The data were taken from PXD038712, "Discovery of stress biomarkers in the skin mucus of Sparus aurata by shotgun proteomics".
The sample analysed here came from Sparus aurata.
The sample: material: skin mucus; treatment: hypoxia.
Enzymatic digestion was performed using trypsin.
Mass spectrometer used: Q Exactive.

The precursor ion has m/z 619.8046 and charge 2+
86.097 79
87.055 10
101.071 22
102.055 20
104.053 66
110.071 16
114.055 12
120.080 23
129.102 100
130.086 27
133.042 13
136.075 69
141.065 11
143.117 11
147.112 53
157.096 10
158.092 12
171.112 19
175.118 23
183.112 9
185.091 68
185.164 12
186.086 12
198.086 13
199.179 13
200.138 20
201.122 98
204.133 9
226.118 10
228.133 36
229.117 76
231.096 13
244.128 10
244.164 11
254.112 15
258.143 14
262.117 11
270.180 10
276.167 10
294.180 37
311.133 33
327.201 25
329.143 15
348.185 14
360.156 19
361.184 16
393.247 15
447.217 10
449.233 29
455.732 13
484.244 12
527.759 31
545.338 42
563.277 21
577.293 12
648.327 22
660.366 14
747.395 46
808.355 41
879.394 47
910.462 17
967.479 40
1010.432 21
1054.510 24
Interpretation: (+42.01)-AASGYSDLREK (prob. 99%)
Modifications: acetylation on the N-terminus; Formula: C52H83N15O20; Error: +0.6 ppm; Matched intensity: 58%; Bond coverage: 8 of 10; Source protein: RNA demethylase ALKBH5 (ALKBH5, A0A671TU17); Position in protein: 2-12; Organism: Sparus aurata
Identified fragments:
86.097: imm(L/I)
102.055: imm(E)
114.055: b_1
129.102: y_1-H2O
130.086: y_1-NH3
136.075: imm(Y)
147.112: y_1
157.096: a_2
185.091: b_2
201.122: DL-CO internal
229.117: DL internal
244.128: a_3
254.112: b_3-H2O
258.143: y_2-H2O
311.133: b_4-H2O
329.143: b_4
447.217: y_7-NH3^2
455.732: y_7^2
484.244: y_8^2
527.759: y_9^2
545.338: y_4
563.277: y_10^2
660.366: y_5
747.395: y_6
910.462: y_7
967.479: y_8
1054.510: y_9